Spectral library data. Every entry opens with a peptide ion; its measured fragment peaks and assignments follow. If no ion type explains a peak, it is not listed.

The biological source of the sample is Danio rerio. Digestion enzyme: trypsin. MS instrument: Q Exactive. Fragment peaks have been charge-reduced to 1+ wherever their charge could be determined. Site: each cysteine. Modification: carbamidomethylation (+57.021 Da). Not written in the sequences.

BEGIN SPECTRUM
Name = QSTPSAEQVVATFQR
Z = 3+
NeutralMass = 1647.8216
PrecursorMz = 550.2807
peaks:
101.071 (284) <a1>
102.055 (348) <imm. E>
120.081 (584) <imm. F>
175.119 (181) <y1>
216.098 (81) <b2>
272.158 (119) <int VAT>
286.149 (73) <y2-NH3>
357.176 (69) <int EQV>
385.172 (100) <int PSAE>
450.246 (146) <y3>
483.219 (69) <b5-H2O>
513.226 (130) <int PSAEQ>
554.252 (165) <b6-H2O>
572.267 (95) <b6>
604.316 (66) <y5-H2O>
622.329 (996) <y5>
683.296 (103) <b7-H2O>
701.308 (318) <b7>
703.389 (70) <y6-H2O>
721.397 (999) <y6>
811.355 (85) <b8-H2O>
820.468 (202) <y7>
829.363 (175) <b8>
END SPECTRUM
Estimated confidence: 0.99

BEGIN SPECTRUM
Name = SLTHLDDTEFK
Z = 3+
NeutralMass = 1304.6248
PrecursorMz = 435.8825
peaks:
102.055 (48) <imm. E>
110.072 (227) <imm. H>
120.081 (214) <imm. F>
129.102 (207) <y1-H2O>
130.086 (161) <y1-NH3>
147.113 (248) <y1>
173.128 (999) <a2>
201.123 (75) <b2>
294.181 (284) <y2>
352.197 (107) <int LTH>
405.214 (54) <y3-H2O>
524.268 (51) <y4>
639.295 (41) <y5>
754.319 (99) <y6>
867.405 (215) <y7>
1004.469 (251) <y8>
1105.510 (129) <y9>
END SPECTRUM
Estimated confidence: 0.99

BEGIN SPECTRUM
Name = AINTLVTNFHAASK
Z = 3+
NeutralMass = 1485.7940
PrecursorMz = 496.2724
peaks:
110.072 (206) <imm. H>
120.081 (208) <imm. F>
129.102 (174) <y1-H2O>
130.086 (79) <y1-NH3>
147.113 (111) <y1>
157.134 (999) <a2>
185.129 (191) <b2>
234.145 (66) <y2>
305.181 (36) <y3>
311.172 (107) <int INT-H2O>
329.182 (84) <int INT>
376.220 (101) <y4>
487.755 (64) <y9++>
513.280 (45) <y5>
660.345 (78) <y6>
774.387 (114) <y7>
875.435 (544) <y8>
974.501 (216) <y9>
1087.589 (34) <y10>
END SPECTRUM
Estimated confidence: 0.99

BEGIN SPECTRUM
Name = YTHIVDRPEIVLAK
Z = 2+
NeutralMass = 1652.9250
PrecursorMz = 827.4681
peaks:
110.072 (593) <imm. H>
129.102 (927) <y1-H2O>
130.086 (329) <y1-NH3>
136.076 (260) <imm. Y>
147.112 (999) <y1>
200.140 (267) <y2-H2O>
218.150 (583) <y2>
331.234 (252) <y3>
402.176 (416) <b3>
430.301 (108) <y4>
515.257 (120) <b4>
556.275 (106) <b9++>
1224.640 (569) <b10>
1252.746 (173) <y11>
1323.707 (641) <b11>
1389.809 (335) <y12>
1436.770 (324) <b12>
1507.818 (138) <b13>
END SPECTRUM
Estimated confidence: 0.99

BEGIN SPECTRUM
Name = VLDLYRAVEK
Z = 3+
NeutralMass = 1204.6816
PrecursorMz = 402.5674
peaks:
102.055 (30) <imm. E>
129.102 (260) <y1-H2O>
130.086 (196) <y1-NH3>
136.076 (999) <imm. Y>
147.113 (225) <y1>
185.165 (248) <a2>
213.160 (50) <b2>
258.144 (105) <y2-H2O>
276.156 (51) <y2>
383.215 (27) <y6++>
548.283 (32) <int DLYR>
602.359 (12) <y5>
748.402 (22) <y6-NH3>
765.427 (108) <y6>
878.510 (159) <y7>
993.537 (261) <y8>
1106.621 (191) <y9>
END SPECTRUM
Estimated confidence: 0.99

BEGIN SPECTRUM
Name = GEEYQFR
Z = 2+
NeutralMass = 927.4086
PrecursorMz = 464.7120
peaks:
101.071 (284) <imm. Q>
102.055 (487) <imm. E>
120.081 (284) <imm. F>
136.076 (449) <imm. Y>
158.092 (190) <y1-NH3>
159.076 (953) <a2>
175.119 (999) <y1>
187.071 (663) <b2>
322.187 (311) <y2>
433.217 (229) <y3-NH3>
450.245 (267) <y3>
613.309 (752) <y4>
742.346 (865) <y5>
END SPECTRUM
Estimated confidence: 0.99